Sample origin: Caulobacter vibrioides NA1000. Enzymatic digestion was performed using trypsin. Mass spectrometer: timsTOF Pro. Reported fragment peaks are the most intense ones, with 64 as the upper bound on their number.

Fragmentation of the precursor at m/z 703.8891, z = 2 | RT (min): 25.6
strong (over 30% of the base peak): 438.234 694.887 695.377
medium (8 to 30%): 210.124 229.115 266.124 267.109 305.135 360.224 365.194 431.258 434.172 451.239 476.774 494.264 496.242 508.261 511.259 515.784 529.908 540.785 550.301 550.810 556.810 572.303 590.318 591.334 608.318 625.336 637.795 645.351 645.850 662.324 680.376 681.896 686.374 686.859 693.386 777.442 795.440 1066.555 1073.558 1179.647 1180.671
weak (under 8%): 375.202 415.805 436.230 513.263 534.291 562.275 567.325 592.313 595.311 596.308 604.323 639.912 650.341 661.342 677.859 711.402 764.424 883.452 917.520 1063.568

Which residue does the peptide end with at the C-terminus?
V, valine.

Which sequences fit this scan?
1. QVLDGVVAGHANKV	99%

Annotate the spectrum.
ion	m/z
b2-H2O	210.124
LD internal	229.115
AGH internal	266.124
y3	360.224
y4	431.258
b4-H2O	438.234
HANK internal	451.239
b5-NH3	496.242
b5	513.263
b12-H2O++	572.303
y12++	590.318
b6-NH3	595.311
y6-NH3	608.318
y6	625.336
b13++	645.351
b13++ M+1	645.850
b7-H2O	693.386
prec-H2O++	694.887
prec-NH3++	695.377
b7	711.402
b8-H2O	764.424
y8	795.440
y11	1066.555
y12	1179.647

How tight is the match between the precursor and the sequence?
By calculation the m/z is 703.8912, which means an error of -2.9 ppm.

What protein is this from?
Two-component response regulator FixJ (fixJ, A0A0H3C6K9), residues 148 to 161.